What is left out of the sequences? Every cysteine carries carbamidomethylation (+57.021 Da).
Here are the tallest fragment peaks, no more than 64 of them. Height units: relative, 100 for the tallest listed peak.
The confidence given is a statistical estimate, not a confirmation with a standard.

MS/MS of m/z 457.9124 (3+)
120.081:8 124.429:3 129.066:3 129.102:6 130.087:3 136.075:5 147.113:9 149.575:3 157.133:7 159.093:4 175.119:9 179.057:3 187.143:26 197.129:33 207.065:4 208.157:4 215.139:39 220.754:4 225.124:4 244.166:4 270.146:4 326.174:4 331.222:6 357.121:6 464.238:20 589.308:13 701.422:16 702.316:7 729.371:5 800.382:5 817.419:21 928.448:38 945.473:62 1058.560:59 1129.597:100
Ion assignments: y1 175.119, a2 215.139, b2-H2O 225.124, y2 331.222, y7-H2O++ 464.238, y4 589.308, y6-NH3 800.382, y6 817.419, y7-NH3 928.448, y7 945.473, y8 1058.560, y9 1129.597
Candidates, best first:
- ELALQLDEERR, very high, 99%
Modified residues: none; Chemical formula: C57H98N18O21; Theoretical neutral mass: 1370.7154 Da; Error: -0.0 ppm; Backbone bonds with an ion: 7 of 10; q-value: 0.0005; Measured neutral mass: 1370.715 Da; Residues whose order the peaks leave open: E1-L2, L6-D7

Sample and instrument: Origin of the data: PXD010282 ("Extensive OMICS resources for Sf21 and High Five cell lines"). The study covers Spodoptera frugiperda and Trichoplusia ni. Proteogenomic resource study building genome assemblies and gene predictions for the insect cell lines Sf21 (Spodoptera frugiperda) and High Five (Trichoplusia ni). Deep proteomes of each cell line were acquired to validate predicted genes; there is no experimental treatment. Sample conditions: strain: High Five; material: cells; extract: tryptic peptides, high pH reversed-phase prefractionated; method: MaxQuant Andromeda peak list, HCD FTMS. The protein sample was treated with trypsin for digestion. Multiply charged fragments may be listed at their singly charged m/z, since the data were charge-deconvoluted.